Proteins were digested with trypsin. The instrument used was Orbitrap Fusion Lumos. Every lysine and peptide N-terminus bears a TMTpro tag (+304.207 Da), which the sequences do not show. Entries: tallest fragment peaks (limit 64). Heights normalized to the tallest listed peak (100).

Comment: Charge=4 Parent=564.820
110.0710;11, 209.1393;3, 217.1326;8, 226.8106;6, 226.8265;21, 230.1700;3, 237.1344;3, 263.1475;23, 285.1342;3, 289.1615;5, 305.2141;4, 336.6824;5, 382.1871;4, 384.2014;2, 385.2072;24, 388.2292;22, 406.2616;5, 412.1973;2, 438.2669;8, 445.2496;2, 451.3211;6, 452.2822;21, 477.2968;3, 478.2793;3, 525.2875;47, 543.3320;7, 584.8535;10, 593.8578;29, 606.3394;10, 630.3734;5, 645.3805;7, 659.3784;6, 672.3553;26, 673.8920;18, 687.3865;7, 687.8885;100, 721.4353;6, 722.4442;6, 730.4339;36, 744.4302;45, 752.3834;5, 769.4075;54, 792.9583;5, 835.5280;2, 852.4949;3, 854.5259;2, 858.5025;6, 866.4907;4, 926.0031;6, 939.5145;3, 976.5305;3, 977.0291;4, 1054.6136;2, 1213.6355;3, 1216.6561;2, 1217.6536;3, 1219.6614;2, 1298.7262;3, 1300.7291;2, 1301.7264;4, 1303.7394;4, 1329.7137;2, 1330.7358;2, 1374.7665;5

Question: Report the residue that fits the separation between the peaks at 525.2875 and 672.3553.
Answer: The gap equals 147.0678 and corresponds to phenylalanine (F), which has a residue mass of 147.0684.

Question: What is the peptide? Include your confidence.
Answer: TAELRPLTMGLPFHVNR, high, 99%

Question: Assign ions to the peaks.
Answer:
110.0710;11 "Imm-H", 209.1393;3 "int HV-CO", 217.1326;8 "unassigned", 226.8106;6 "unassigned", 226.8265;21 "unassigned", 230.1700;3 "unassigned", 237.1344;3 "int HV", 263.1475;23 "y4^2+", 285.1342;3 "int FH", 289.1615;5 "y2", 305.2141;4 "cleaved tag", 336.6824;5 "y5^2+", 382.1871;4 "int PFH", 384.2014;2 "int FHV", 385.2072;24 "y6^2+", 388.2292;22 "y3", 406.2616;5 "b1", 412.1973;2 "unassigned", 438.2669;8 "b5^2+", 445.2496;2 "unassigned", 451.3211;6 "unassigned", 452.2822;21 "unassigned", 477.2968;3 "b2", 478.2793;3 "b6-NH3^2+", 525.2875;47 "y4", 543.3320;7 "b7^2+", 584.8535;10 "b8-H2O^2+", 593.8578;29 "b8^2+", 606.3394;10 "b3", 630.3734;5 "unassigned", 645.3805;7 "unassigned", 659.3784;6 "b9^2+", 672.3553;26 "y5", 673.8920;18 "unassigned", 687.3865;7 "unassigned", 687.8885;100 "b10^2+", 721.4353;6 "unassigned", 722.4442;6 "unassigned", 730.4339;36 "unassigned", 744.4302;45 "b11^2+", 752.3834;5 "y6-NH3", 769.4075;54 "y6", 792.9583;5 "b12^2+", 835.5280;2 "unassigned", 852.4949;3 "unassigned", 854.5259;2 "unassigned", 858.5025;6 "b5-NH3", 866.4907;4 "b13^2+", 926.0031;6 "y16^2+", 939.5145;3 "y8", 976.5305;3 "unassigned", 977.0291;4 "unassigned", 1054.6136;2 "unassigned", 1213.6355;3 "unassigned", 1216.6561;2 "unassigned", 1217.6536;3 "unassigned", 1219.6614;2 "unassigned", 1298.7262;3 "unassigned", 1300.7291;2 "b9-NH3", 1301.7264;4 "b9-NH3 M+1", 1303.7394;4 "unassigned", 1329.7137;2 "unassigned", 1330.7358;2 "unassigned", 1374.7665;5 "b10"

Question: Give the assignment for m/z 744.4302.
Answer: For m/z 744.4302, the assignment is b11^2+: the first 11 residues (TAELRPLTMGL), charge 2+.

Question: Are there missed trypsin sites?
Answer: None present.